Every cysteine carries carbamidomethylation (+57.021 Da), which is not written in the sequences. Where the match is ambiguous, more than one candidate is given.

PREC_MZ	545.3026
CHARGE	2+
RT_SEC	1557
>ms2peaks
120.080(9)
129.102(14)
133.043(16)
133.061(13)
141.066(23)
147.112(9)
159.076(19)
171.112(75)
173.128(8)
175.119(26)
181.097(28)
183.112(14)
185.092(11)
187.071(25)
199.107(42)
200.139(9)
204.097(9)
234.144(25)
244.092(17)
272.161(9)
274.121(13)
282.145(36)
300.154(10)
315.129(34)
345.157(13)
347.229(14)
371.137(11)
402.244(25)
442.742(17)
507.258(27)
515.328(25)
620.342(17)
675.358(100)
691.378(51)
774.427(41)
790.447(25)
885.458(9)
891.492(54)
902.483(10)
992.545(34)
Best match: PTTVALCISK (0.99)
Precursor error: +0.6 ppm; Explained intensity: 53%; Protein: Nectin-2 (NECTIN2, Q92692); Residues: 177-186; Taxon: Homo sapiens; Observed mass: 1088.591 Da; Order taken from the database: none
Peak labels: {"y1-H2O": 129.102, "imm. C(cam)": 133.043, "y1": 147.112, "a2": 171.112, "b2-H2O": 181.097, "b2": 199.107, "y2": 234.144, "a3": 272.161, "internal-LC": 274.121, "b3-H2O": 282.145, "b3": 300.154, "internal-ALC": 345.157, "y3": 347.229, "y4": 507.258, "y5": 620.342, "y6": 691.378, "y7": 790.447, "y8": 891.492, "y9": 992.545}
Apparently also in the isolation window: ADQVCINLR/2 at m/z 544.78, with y1 175.119, b2 187.071, b3 315.129, y3 402.244, y4 515.328, y5 675.358, y6 774.427, y7 902.483

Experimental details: Species sampled: Homo sapiens. Experimental condition: material: urine; clinical group: healthy; extract: protein fraction (ultrafiltration retentate, digested); fraction: fraction 3-5; method: LC-MS/MS, Q Exactive. Fragmentation mode: HCD.